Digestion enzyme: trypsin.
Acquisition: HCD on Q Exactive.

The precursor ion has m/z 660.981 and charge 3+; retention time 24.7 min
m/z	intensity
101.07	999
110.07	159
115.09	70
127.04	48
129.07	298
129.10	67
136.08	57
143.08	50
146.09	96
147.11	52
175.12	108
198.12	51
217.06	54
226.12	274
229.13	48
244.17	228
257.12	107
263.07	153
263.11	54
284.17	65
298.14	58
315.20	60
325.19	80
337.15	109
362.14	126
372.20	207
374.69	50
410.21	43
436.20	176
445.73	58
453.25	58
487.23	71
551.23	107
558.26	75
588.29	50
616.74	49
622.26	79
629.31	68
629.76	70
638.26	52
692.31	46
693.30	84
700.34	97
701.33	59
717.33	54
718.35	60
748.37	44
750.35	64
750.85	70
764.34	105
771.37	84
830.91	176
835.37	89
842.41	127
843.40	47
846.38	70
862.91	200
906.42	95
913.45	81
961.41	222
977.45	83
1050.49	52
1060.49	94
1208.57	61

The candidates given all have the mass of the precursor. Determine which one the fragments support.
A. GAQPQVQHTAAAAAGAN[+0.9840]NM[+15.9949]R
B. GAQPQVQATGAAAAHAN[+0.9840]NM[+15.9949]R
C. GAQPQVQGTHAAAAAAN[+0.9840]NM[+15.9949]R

(C)
b and y ions with a match: 8 for A, 8 for B and 13 for C.

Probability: 0.95
Matched peaks:
mz,ion
101.07,a2
110.07,immonium H
115.09,internal AA-CO
129.07,b2
143.08,internal AA
175.12,y1
198.12,internal QP-CO
226.12,internal QP
229.13,a3
257.12,b3
325.19,internal PQV
337.15,b4-NH3
372.20,y3-CH4SO
436.20,y3
453.25,internal QPQV
487.23,y4-CH4SO
551.23,y4
622.26,y5
692.31,y14-NH3 2+
693.30,y6
700.34,y7-CH4SO
718.35,y15-CH4SO 2+
748.37,b8-H2O
750.35,y15 2+
750.85,y15 2+ isotope
764.34,y7
771.37,y8-CH4SO
830.91,y17-CH4SO 2+
835.37,y8
842.41,y9-CH4SO
862.91,y17 2+
906.42,y9
913.45,y10-CH4SO
977.45,y10
1208.57,y13-CH4SO